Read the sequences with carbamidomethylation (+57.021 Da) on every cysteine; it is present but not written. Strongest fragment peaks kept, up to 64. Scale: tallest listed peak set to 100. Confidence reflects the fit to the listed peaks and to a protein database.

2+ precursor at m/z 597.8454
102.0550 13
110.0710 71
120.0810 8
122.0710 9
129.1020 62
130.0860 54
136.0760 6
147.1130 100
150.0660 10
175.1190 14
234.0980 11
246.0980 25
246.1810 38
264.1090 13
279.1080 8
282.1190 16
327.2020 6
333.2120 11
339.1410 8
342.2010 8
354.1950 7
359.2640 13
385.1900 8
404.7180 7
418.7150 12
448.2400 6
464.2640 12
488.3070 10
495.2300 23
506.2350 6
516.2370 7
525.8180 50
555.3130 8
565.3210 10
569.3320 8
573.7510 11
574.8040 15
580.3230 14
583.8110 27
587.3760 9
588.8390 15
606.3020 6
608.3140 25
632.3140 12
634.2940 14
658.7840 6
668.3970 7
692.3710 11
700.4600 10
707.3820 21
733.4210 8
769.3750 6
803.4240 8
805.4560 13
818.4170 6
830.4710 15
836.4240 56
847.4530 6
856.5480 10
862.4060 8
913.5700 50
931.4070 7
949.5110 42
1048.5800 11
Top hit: GSHGK(fo)IVELVK [90%]
PTMs: formylation on K5 | Molecular formula: C53H91N15O16 | Precursor mass error: -0.5 ppm | Explained intensity: 70% | Backbone bonds with an ion: 10 of 10 | Protein: Alpha-1-antiproteinase (SERPINA1, P34955) | Position in protein: 186-196 | Residues whose order the peaks leave open: none
Fragment assignments:
y1: 147.1130
imm(H): 110.0710
y1-H2O: 129.1020
b8: 836.4240
y1-NH3: 130.0860
y8: 913.5700
y9++: 525.8180
b9: 949.5110
y2: 246.1810
b6: 608.3140
b5: 495.2300
b7: 707.3820
b3: 282.1190
precursor-H2O++: 588.8390
a6: 580.3230
b3-H2O: 264.1090
y3: 359.2640
imm(E): 102.0550
b8++: 418.7150
internal-HGK(fo)I: 464.2640
b10: 1048.5800
y4: 488.3070
y6: 700.4600
y7: 856.5480
y5: 587.3760
b4: 339.1410
internal-IVE: 342.2010
y10++: 569.3320
b7++: 354.1950
b8-H2O: 818.4170
internal-GK(fo)I: 327.2020

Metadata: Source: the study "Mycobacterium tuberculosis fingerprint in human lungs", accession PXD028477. Species in the dataset: Homo sapiens and Mycobacterium tuberculosis H37Rv. Sample details: material: exhaled breath condensate; extract: total protein, trypsin digest. Cleaved with trypsin. These spectra were measured on Q Exactive HF-X.